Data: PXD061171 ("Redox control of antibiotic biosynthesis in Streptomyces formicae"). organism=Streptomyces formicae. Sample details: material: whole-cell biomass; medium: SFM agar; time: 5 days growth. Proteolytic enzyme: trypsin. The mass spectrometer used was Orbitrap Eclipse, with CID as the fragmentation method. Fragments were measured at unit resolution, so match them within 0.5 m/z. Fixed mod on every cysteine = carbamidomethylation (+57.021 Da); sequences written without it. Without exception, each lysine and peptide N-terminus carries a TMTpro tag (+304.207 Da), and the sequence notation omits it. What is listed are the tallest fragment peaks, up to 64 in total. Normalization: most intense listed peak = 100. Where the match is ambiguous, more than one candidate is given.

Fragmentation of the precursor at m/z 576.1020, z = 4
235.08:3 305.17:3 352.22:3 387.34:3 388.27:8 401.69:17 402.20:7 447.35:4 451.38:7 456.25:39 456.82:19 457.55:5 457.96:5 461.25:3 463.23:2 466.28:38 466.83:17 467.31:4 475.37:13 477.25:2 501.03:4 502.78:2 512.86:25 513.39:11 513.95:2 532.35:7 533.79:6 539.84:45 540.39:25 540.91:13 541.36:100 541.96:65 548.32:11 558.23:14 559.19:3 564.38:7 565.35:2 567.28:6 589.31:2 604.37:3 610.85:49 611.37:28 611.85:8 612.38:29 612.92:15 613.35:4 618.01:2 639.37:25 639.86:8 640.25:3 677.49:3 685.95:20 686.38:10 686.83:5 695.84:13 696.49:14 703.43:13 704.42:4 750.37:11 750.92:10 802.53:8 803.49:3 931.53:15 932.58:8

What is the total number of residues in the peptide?
The peptide is 16 residues long.

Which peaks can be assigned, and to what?
541.36: y7++
610.85: b9++
539.84: b7++
456.25: y5++
466.28: b6++
612.38: y9++
639.37: b10++
512.86: y6++
685.95: y10++
931.53: b6
695.84: b11++
703.43: b4
475.37: b2
750.37: y11++
802.53: b5
932.58: b6 13C
564.38: y2
451.38: y1
447.35: a2
704.42: b4 13C
677.49: y3
604.37: b3
803.49: b5 13C
565.35: y2 13C

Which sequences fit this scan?
GLEVVEFAAGIPHLLK
Match probability: 99%